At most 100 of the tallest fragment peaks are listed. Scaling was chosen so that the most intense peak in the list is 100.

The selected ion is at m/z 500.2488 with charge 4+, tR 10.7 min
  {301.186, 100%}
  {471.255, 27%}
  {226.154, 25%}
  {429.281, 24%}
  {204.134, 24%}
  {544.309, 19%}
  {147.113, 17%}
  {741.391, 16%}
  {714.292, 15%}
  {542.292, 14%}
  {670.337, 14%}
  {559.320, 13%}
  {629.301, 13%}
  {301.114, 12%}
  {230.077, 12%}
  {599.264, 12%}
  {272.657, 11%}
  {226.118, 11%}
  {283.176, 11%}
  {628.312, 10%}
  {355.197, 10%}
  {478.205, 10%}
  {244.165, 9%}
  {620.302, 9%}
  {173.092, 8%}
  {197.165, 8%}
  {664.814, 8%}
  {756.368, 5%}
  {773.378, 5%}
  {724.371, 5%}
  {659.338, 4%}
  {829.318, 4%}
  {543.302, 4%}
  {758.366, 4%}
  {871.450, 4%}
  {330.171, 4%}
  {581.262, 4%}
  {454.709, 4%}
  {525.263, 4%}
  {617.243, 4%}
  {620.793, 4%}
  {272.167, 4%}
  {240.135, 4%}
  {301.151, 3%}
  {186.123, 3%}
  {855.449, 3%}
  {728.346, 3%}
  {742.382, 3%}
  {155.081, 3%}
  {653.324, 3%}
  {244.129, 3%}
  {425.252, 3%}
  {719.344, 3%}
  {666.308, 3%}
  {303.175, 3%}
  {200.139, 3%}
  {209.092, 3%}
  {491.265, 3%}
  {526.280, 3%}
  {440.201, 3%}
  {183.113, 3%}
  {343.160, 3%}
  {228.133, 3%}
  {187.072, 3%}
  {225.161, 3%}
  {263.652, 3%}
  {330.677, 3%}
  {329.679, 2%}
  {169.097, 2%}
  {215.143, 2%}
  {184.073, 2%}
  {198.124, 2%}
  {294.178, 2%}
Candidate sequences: {"KLNDAQAPKEEDN(deam)N(deam)KPGK": "98%"}
Modified residues: deamidation on N13 and deamidation on N14 | Calculated mass: 1996.9702 Da | Protein: Immunoglobulin G-binding protein A (spa, P38507) | Location: 319-336 | Measured neutral mass: 1996.966 Da
Assigned peaks: 147.113 -> y1, 155.081 -> PG internal, 169.097 -> AP internal, 186.123 -> y2-H2O, 187.072 -> DA internal, 200.139 -> LN-CO internal, 204.134 -> y2, 215.143 -> y4^2, 225.161 -> b2-NH3, 226.154 -> PK internal, 228.133 -> LN internal, 230.077 -> ND internal, 244.129 -> N(deam)K internal, 272.657 -> y5^2, 283.176 -> y3-H2O, 301.114 -> NDA internal, 301.186 -> y3, 330.171 -> y6^2, 343.160 -> LND internal, 355.197 -> PKE internal, 425.252 -> QAPK internal, 429.281 -> y4, 471.255 -> b4, 525.263 -> b5-NH3, 542.292 -> b5, 544.309 -> y5, 599.264 -> PKEED internal, 620.793 -> y11-NH3^2, 629.301 -> y11^2, 653.324 -> b6-NH3, 659.338 -> y6, 664.814 -> y12^2, 714.292 -> PKEEDN(deam) internal, 741.391 -> b7

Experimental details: The origin of the sample is Rattus norvegicus. Affinity purification mass spectrometry identified proteins co-immunoprecipitating with the RNA helicase Upf1 in rat PC12 cells, to find partners with endonuclease activity involved in 3' UTR cleavage of axonal transcripts. Each run holds a Upf1 IP (heavy 18O) mixed with a control IgG IP (light 16O). Cells were naive or NGF-differentiated, with three biological IP replicates and two injections each. Experimental condition: strain: PC12; material: cells; treatment: none (naive); extract: immunoprecipitate, on-bead tryptic digest; mixed pair: Upf1 IP (heavy 18O) and IgG control IP (light 16O). The digestion used trypsin. The spectra come from Q Exactive, and fragmentation was by HCD.